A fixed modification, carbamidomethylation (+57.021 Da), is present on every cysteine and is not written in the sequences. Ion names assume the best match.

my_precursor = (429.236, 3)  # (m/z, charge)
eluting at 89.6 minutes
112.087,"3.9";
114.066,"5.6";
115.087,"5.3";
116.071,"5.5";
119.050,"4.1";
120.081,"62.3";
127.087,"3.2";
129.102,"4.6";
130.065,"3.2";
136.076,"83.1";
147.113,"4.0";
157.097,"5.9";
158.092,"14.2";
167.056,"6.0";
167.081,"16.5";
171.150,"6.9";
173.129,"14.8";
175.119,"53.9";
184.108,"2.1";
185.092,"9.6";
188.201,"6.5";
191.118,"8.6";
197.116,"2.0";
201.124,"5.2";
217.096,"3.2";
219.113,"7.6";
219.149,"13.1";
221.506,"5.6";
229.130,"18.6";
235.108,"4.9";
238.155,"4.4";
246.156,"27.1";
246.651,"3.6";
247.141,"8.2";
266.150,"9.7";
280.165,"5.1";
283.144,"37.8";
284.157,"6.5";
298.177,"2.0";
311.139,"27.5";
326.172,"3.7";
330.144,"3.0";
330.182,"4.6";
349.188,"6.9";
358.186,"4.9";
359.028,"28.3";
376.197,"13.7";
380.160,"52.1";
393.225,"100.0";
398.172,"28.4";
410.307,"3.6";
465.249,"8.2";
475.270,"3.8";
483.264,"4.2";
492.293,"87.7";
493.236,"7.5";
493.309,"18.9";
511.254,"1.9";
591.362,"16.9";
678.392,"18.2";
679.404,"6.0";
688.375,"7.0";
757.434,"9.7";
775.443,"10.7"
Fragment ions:
- y1, 175.119
- y2, 246.156
- y3, 393.225
- y3 2+, 197.116
- y4, 492.293
- y4 2+, 246.651
- y5, 591.362
- y6, 678.392
- y7, 775.443
- b2, 311.139
- b3, 398.172
- b4, 511.254
- y1-NH3, 158.092
- y2-NH3, 229.130
- y3-NH3, 376.197
- y4-NH3, 475.270
- y7-H2O, 757.434
- b3-H2O, 380.160
- a2, 283.144
- a4, 483.264
- int(PS-CO), 157.097
- int(PS-H2O), 167.081
- int(SL-CO), 173.129
- int(PS), 185.092
- int(FA-CO), 191.118
- int(SL), 201.124
- int(FS-H2O), 217.096
- int(FA), 219.113
- int(FS), 235.108
- int(SLP-H2O), 280.165
- int(SLP), 298.177
- Imm-R-NH3, 112.087
- Imm-F, 120.081
- Imm-Y, 136.076
Potential peptides:
1) YFSLPSVVFAR (prob. 99%)
Mods: none
Chemical formula: C63H92N14O15
Intensity explained: 79%
Neutral mass: 1284.686 Da
Stretches of unproven order: Y1-F2

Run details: Sample from Homo sapiens. Sample conditions: material: liver tissue; method: LC-MS/MS, Q Exactive HF. Proteins were digested with trypsin. For these spectra the fragmentation method was HCD.